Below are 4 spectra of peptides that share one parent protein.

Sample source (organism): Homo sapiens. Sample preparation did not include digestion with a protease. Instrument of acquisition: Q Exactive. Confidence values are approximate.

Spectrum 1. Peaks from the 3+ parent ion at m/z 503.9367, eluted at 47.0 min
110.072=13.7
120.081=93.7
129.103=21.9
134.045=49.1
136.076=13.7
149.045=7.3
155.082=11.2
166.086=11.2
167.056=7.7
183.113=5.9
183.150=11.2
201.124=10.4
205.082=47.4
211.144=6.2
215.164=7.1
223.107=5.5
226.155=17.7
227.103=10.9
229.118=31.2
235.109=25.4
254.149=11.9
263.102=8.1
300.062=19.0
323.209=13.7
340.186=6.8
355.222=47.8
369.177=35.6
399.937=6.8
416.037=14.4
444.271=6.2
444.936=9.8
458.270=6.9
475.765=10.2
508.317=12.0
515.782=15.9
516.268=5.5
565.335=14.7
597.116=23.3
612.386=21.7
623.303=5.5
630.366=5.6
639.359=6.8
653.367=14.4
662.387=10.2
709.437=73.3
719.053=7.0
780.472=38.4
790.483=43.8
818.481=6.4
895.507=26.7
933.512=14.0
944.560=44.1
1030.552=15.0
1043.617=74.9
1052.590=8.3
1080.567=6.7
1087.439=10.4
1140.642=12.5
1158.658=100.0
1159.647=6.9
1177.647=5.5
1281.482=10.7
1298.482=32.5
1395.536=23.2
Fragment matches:
120.081	F immonium
134.045	y1
205.082	y2
226.155	b2
254.149	int PGV
323.209	b3
340.186	int PEL
369.177	int PGVD
444.271	b8^2
565.335	int PKPEL
653.367	b12^2
662.387	int PPKPEL
790.483	b7
944.560	b9
1043.617	b10
1140.642	b11-H2O
1158.658	b11
Matches:
- KPPKPELPGVDFAD - 0.99

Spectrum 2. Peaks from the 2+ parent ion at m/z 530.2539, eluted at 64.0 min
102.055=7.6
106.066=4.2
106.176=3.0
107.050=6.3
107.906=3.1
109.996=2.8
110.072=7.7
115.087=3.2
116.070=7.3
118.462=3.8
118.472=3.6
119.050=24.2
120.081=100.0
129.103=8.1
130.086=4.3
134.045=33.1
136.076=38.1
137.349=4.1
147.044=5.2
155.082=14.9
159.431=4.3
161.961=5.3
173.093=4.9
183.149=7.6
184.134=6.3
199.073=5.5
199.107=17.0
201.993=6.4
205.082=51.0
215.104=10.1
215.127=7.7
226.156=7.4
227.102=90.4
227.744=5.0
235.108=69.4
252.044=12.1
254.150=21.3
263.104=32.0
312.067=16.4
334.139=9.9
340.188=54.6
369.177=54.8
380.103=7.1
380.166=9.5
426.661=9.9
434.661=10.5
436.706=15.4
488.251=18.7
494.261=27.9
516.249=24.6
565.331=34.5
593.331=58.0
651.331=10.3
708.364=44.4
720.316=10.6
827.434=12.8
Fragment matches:
102.055	E immonium
120.081	F immonium
134.045	y1
155.082	int PG
199.107	a2
205.082	y2
215.104	int VD
227.102	b2
235.108	int DF-CO
254.150	int PGV
263.104	int DF
334.139	y3-H2O
340.188	b3
369.177	int PGVD
494.261	b5
516.249	int PGVDF
593.331	b6
708.364	b7
720.316	y7
Matches:
- PELPGVDFAD - 0.99

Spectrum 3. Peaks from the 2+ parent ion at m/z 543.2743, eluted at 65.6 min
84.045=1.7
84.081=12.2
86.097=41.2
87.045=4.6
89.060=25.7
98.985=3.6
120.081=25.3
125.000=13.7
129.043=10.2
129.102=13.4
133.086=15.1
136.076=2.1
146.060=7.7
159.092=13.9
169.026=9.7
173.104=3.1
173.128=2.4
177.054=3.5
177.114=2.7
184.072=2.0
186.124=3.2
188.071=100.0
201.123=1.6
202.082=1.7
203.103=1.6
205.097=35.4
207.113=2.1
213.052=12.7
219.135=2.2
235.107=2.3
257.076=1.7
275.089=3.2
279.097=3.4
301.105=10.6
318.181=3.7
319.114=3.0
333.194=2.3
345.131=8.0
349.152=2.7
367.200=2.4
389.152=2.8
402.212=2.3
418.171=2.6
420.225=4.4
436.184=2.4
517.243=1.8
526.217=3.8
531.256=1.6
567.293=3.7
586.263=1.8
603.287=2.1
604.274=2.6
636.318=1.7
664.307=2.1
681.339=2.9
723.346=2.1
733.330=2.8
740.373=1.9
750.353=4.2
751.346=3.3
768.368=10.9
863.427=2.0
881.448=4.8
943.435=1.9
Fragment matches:
84.081	K-NH3 immonium
86.097	L/I immonium
120.081	F immonium
159.092	W immonium
205.097	b2
318.181	y2
333.194	b3
349.152	int SFN
402.212	b4-H2O
420.225	b4
436.184	int SFNS
567.293	b5
664.307	b6-NH3
681.339	b6
740.373	a7
750.353	b7-H2O
751.346	b7-NH3
768.368	b7
881.448	b8
Matches:
- FGKSFNSLW - 0.99

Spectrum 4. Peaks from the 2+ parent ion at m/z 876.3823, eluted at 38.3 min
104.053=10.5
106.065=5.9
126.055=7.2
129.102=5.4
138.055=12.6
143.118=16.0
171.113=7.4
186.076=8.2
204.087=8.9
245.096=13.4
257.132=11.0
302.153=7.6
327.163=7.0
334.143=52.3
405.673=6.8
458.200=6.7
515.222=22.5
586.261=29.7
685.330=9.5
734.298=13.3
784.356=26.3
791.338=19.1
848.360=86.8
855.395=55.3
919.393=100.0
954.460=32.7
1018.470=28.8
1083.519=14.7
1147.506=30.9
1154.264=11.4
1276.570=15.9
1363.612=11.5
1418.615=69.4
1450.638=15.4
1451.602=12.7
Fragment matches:
104.053	M immonium
143.118	a2
171.113	b2
245.096	int PM(ox)
302.153	b3
334.143	y3
458.200	b5-H2O
734.298	b7
784.356	y8-CH4SO
791.338	y7
848.360	y8
855.395	y9-CH4SO
919.393	y9
954.460	y10-CH4SO
1018.470	b11
1147.506	y11
1276.570	y12
1418.615	b14
1450.638	y14
Matches:
- GIMSSEEVAGGREDPM(ox)A - 0.99

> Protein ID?
Ameloblastin (AMBN, Q9NP70).

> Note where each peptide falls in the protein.
FGKSFNSLW (67-75), KPPKPELPGVDFAD (172-185), PELPGVDFAD (176-185), GIMSSEEVAGGREDPMA (258-274).

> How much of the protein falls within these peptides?
They cover 40 of 447 residues (9%).